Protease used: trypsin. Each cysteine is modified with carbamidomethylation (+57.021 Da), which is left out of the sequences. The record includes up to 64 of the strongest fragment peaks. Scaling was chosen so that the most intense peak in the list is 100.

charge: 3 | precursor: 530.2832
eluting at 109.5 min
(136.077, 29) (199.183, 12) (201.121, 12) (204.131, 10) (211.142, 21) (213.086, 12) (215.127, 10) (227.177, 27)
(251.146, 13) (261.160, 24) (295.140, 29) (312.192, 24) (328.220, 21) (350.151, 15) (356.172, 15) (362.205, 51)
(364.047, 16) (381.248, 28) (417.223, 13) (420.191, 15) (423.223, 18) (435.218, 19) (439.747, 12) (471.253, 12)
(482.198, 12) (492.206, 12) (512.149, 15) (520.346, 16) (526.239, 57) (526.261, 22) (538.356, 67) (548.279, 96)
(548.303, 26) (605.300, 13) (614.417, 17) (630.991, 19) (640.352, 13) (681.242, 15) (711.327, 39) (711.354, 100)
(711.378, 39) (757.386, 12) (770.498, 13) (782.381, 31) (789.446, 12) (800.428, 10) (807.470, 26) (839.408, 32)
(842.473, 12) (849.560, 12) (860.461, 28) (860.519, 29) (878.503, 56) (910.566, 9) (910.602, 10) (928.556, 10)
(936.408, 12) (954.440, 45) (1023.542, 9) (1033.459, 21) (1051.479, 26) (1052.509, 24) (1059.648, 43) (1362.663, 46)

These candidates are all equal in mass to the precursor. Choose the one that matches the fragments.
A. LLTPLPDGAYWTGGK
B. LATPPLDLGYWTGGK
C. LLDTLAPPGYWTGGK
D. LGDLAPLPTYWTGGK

Best fit: A
Matches among the b and y ions: 17 for A, 7 for B, 9 for C and 7 for D.

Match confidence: high
Peak identities: 136.077 (Imm-Y), 199.183 (a2), 204.131 (y2), 211.142 (PL internal), 213.086 (PD internal), 227.177 (b2), 261.160 (y3), 312.192 (LTP internal), 328.220 (b3), 350.151 (YW internal), 356.172 (y6²⁺), 362.205 (y4), 423.223 (PLPD internal), 520.346 (b5-H2O), 526.239 (y10²⁺), 538.356 (b5), 548.279 (y5), 711.354 (y6), 782.381 (y7), 789.446 (b8-H2O), 807.470 (b8), 839.408 (y8), 878.503 (b9), 936.408 (y9-H2O), 954.440 (y9), 1023.542 (b10-H2O), 1033.459 (y10-H2O), 1051.479 (y10), 1362.663 (y13)